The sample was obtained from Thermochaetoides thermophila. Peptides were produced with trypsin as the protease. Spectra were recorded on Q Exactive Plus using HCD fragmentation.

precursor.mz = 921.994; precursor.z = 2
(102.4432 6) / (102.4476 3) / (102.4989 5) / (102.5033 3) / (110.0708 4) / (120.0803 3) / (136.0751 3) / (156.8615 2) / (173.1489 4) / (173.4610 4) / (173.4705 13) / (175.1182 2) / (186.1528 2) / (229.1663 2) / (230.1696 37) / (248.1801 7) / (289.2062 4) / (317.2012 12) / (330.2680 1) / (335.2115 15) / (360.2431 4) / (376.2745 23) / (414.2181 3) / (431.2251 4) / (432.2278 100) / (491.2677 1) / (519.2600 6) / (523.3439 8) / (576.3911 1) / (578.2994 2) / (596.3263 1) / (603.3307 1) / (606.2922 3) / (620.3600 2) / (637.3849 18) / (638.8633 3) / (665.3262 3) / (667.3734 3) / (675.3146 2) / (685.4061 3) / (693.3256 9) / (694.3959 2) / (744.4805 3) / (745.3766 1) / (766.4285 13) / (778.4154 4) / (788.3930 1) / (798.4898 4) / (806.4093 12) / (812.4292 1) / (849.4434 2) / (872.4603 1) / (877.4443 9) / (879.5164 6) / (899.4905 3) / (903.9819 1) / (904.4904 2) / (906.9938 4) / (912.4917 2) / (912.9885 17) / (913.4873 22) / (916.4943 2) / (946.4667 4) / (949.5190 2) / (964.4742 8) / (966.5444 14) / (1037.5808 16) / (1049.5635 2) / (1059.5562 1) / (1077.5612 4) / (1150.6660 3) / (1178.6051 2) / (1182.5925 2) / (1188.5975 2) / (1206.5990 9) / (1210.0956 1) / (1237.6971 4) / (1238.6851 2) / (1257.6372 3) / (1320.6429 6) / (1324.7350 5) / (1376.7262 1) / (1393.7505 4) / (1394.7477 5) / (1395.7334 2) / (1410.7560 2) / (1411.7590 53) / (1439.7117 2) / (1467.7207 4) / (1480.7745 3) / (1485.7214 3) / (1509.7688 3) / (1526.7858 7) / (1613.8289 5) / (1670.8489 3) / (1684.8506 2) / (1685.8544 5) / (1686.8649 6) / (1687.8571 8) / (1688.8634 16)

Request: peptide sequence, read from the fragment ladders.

Neutral precursor mass: 1841.973 Da, from m/z 921.994 at charge 2+.

y ladder, read from the C-terminal end, beginning with water plus a proton (19.018):
y1 376.2745: +357.2567 = K(+229.16)
y2 523.3439: +147.0694 = F
y3 637.3849: +114.0410 = N
y4 766.4285: +129.0436 = E
y5 879.5164: +113.0879 = L/I
y6 966.5444: +87.0280 = S
y7 1037.5808: +71.0364 = A
y8 1150.6660: +113.0852 = L/I
y9 1237.6971: +87.0311 = S
y10 1324.7350: +87.0379 = S
y11 1411.7590: +87.0240 = S
y12 1526.7858: +115.0268 = possibly D
End of the y ladder to MH+: 316.19 = S with the terminal +229.16

In the b series, reading runs from the N-terminus and begins at a proton (1.007):
b1 317.2012: +316.1939 = S with the terminal +229.16
b2 432.2278: +115.0266 = possibly D
b3 519.2600: +87.0322 = S
b4 606.2922: +87.0322 = S
b5 693.3256: +87.0334 = S
b6 806.4093: +113.0837 = L/I
b7 877.4443: +71.0350 = A
b8 964.4742: +87.0299 = S
b9 1077.5612: +113.0870 = L/I
b10 1206.5990: +129.0378 = E
b11 1320.6429: +114.0439 = N
b12 1467.7207: +147.0778 = F
(MH+ - H2O) less the final b ion: 357.25 = K(+229.16)

These steps get as far as (+229.16)-S[gap 115.0266]SSSLASLENFK(+229.16), leaving the gaps open. Read L as L or I.

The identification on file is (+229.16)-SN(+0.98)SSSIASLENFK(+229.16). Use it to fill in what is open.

115.0266 Da is N(+0.98), whose residues add up to 115.027.
The peptide's calculated mass is 1841.978 Da.

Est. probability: 99%
Explained peaks: {"imm. F": 120.0803, "cleaved tag": 230.1696, "a1": 289.2062, "b1": 317.2012, "y1": 376.2745, "b2-18": 414.2181, "b2": 432.2278, "a3": 491.2677, "b3": 519.2600, "y2": 523.3439, "a4": 578.2994, "b4": 606.2922, "y3-17": 620.3600, "y3": 637.3849, "a5": 665.3262, "b5-18": 675.3146, "b5": 693.3256, "y4": 766.4285, "a6": 778.4154, "b6-18": 788.3930, "b6": 806.4093, "b7": 877.4443, "y5": 879.5164, "precursor-18^2": 912.9885, "precursor-17^2": 913.4873, "b8-18": 946.4667, "y6-17": 949.5190, "b8": 964.4742, "y6": 966.5444, "y7": 1037.5808, "a9": 1049.5635, "b9-18": 1059.5562, "b9": 1077.5612, "y8": 1150.6660, "a10": 1178.6051, "b10-18": 1188.5975, "b10": 1206.5990, "y9": 1237.6971, "b11": 1320.6429, "y10": 1324.7350, "y11-18": 1393.7505, "y11-18 M+1": 1394.7477, "y11": 1411.7590, "a12": 1439.7117, "b12": 1467.7207, "y12-17": 1509.7688, "y12": 1526.7858}